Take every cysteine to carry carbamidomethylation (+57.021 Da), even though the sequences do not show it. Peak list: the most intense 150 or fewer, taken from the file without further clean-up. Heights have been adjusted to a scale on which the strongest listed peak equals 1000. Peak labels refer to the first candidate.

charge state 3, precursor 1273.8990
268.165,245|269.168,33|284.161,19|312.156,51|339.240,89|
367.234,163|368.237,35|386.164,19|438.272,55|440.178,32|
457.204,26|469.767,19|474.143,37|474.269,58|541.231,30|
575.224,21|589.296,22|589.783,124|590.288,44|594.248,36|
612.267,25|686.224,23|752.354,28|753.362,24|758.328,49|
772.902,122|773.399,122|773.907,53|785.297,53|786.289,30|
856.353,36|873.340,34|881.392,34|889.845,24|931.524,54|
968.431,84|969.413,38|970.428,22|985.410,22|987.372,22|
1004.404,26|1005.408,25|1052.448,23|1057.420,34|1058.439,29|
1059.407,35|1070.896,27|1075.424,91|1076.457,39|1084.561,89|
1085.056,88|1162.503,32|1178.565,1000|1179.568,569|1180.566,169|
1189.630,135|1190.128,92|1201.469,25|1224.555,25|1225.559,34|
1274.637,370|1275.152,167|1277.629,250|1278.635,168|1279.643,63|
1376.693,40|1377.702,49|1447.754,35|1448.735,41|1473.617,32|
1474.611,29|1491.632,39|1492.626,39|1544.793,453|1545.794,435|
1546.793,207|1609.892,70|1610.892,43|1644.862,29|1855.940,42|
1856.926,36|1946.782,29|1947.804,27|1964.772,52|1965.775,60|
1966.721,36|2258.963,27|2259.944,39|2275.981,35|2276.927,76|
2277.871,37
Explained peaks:
474.269 y4
589.296 y5 +D
752.354 y6 +Y
881.392 y7 +E
968.431 y8 +S
1178.565 y10 +PL
589.783 y10 2+
1277.629 y11 +V
1376.693 y12 +V
1447.754 y13 +A
1544.793 y14 +P
772.902 y14 2+
1855.940 y17 +PDV
386.164 b3 +QEQ
457.204 b4 +A
758.328 b7 +TAE
873.340 b8 +D
1004.404 b9 +M
1075.424 b10 +A
1491.632 b14
1964.772 b18
440.178 b4-NH3
541.231 b5-NH3
612.267 b6-NH3
987.372 b9-NH3
1057.420 b10-H2O
1473.617 b14-H2O
1946.782 b18-H2O
268.165 internal-VPA
312.156 internal-PDV
367.234 internal-VPAV
474.143 internal-NEDD
269.168 internal-VPA isotope
368.237 internal-VPAV isotope
590.288 y10 2+ isotope
753.362 y6 isotope
773.399 y14 2+ isotope
773.907 y14 2+ 2nd isotope
1005.408 b9 isotope
1179.568 y10 isotope
1180.566 y10 2nd isotope
1278.635 y11 isotope
1279.643 y11 2nd isotope
1377.702 y12 isotope
1474.611 b14-H2O isotope
1492.626 b14 isotope
1545.794 y14 isotope
1546.793 y14 2nd isotope
1965.775 b18 isotope
Potential peptides:
1. QEQATAEDMASTEVNEDDPDVPAVVPLSEYDAVER 99%
Chemical formula: C159H247N41O66S | Calculated mass: 3818.6953 Da | Mass error: -5.3 ppm | Backbone bonds with an ion: 18 of 34 | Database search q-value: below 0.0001 | Measured neutral mass: 3818.675 Da | Stretches of unproven order: Q1-Q3, T5-E7, S11-V14, N15-D18, P19-V21, P26-L27, A32-R35

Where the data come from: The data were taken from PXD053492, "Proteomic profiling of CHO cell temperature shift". The sample analysed here came from Cricetulus griseus. Sample conditions: strain: CHO-K1 (monoclonal antibody producing); material: cells; medium: SFM-II; treatment: temperature shift to 31 °C. Digestion: trypsin. Spectra from Orbitrap Eclipse, fragmentation method HCD.